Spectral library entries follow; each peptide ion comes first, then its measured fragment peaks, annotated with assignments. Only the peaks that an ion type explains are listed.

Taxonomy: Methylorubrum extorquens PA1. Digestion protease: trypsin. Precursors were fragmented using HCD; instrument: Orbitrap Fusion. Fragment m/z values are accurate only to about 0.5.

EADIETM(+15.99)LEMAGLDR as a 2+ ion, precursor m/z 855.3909
173.3	919 <a2>
183.1	663 <b2-H2O>
316.2	848 <b3>
403.2	725 <y3>
460.2	579 <y4>
526.5	594 <y9^2>
531.4	999 <y5>
662.5	775 <y6>
791.6	867 <y7>
904.7	563 <y8>
1152.7	488 <y10>
Confidence: 99%

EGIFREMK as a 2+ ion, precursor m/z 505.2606
129.1	271 <y1-H2O>
130.1	288 <y1-NH3>
147.1	333 <y1>
187.2	108 <b2>
278.2	297 <y2>
355.8	110 <y5^2>
389.3	56 <y3-H2O>
440.9	204 <y7^2>
496.3	999 <p-H2O^2>
563.4	127 <y4>
585.3	107 <b5-H2O>
603.3	61 <b5>
692.5	87 <y5-H2O>
704.5	52 <a6>
710.5	259 <y5>
714.6	266 <b6-H2O>
845.5	207 <b7-H2O>
863.6	134 <b7>
880.6	81 <y7>
Confidence: 99%